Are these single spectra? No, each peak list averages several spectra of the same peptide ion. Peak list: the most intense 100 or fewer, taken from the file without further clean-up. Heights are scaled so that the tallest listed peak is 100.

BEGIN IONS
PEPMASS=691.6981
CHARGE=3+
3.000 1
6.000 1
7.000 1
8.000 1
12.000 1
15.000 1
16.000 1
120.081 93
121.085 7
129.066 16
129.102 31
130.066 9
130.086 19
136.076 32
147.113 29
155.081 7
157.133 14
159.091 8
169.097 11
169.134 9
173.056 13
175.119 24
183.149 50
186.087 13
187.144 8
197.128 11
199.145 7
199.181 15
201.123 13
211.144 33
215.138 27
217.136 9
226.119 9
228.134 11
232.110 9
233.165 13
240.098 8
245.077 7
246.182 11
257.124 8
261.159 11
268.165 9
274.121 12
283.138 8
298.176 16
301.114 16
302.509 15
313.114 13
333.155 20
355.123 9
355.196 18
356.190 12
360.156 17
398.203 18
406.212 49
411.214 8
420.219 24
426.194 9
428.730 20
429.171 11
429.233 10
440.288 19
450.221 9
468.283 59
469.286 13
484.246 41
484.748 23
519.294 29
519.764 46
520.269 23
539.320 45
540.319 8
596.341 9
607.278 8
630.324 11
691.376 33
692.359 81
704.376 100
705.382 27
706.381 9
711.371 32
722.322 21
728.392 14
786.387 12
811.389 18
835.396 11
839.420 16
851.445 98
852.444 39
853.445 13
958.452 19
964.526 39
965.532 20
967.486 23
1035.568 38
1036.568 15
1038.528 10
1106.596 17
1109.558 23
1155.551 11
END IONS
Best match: PISGIAGDQQAALFGQLC(cam)VK
Confidence in the match: very strong
Monoisotopic mass: 2072.0725 Da
Cleavages seen: 17 of 19
Organism: Escherichia coli
Order not shown by the fragments: P1-I2, G15-Q16
Ions assigned:
120.081	immonium F
121.085	immonium F M+1
129.066	internal-AG
129.102	y1-H2O
130.086	y1-NH3
147.113	y1
173.056	internal-GD
183.149	a2
186.087	internal-GQ
201.123	internal-IS
211.144	b2
233.165	internal-LF-CO
246.182	y2
257.124	internal-QQ
261.159	internal-LF
274.121	internal-LC(cam)
298.176	b3
301.114	internal-GDQ
333.155	internal-FGQ
355.196	b4
406.212	y3
429.171	internal-GDQQ
440.288	a5
468.283	b5
469.286	b5 M+1
519.294	y4
539.320	b6
540.319	b6 M+1
596.341	b7
630.324	y5-NH3
704.376	y6
705.382	y6 M+1
706.381	y6 M+2
711.371	b8
839.420	b9
851.445	y7
852.444	y7 M+1
853.445	y7 M+2
964.526	y8
965.532	y8 M+1
967.486	b10
1035.568	y9
1036.568	y9 M+1
1038.528	b11
1106.596	y10
1109.558	b12

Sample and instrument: Sample source (organism): Escherichia coli. The spectra were recorded with HCD fragmentation.